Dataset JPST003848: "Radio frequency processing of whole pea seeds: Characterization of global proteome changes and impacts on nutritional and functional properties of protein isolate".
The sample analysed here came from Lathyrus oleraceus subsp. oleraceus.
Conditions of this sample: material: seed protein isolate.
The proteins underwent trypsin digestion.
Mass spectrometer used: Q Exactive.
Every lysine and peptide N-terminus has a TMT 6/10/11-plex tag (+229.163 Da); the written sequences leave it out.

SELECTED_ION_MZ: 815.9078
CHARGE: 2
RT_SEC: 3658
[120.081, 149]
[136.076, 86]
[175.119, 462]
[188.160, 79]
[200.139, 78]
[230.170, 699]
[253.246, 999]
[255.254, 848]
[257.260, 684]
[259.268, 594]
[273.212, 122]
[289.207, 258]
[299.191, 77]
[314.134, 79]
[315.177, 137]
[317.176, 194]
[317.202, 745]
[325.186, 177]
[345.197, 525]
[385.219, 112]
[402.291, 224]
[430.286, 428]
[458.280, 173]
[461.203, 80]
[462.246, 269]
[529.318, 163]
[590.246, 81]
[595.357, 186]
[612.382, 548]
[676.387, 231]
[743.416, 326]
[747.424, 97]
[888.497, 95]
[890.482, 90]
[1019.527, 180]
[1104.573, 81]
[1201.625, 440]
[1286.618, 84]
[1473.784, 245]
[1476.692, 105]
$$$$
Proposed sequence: DIAFASYGDTWR (secure, 99%)
Modifications: only the fixed ones
Chemical formula: C72[13C]4H108N17[15N]O22
Mass error: +1.2 ppm
Cleavages seen: 7 of 11
Protein: Cytochrome P450 71A1 (KIW84_053466, A0A9D4WSV0)
Precursor neutral mass: 1629.801 Da
Residues whose order the peaks leave open: S6-D9, T10-W11
Fragment annotation: {"317.202": "a1", "230.170": "cleaved tag", "345.197": "b1", "175.119": "y1", "430.286": "a2", "462.246": "y3", "676.387": "b4", "458.280": "b2", "529.318": "b3", "120.081": "imm(F)", "747.424": "b5", "136.076": "imm(Y)", "1286.618": "y11"}
Another precursor seems to contribute: SLPSEFEPINLR, charge 2, m/z 815.95; its peaks: y5 612.382, b5 743.416, y7 888.497, b6 890.482, b7 1019.527, y9 1104.573, y10 1201.625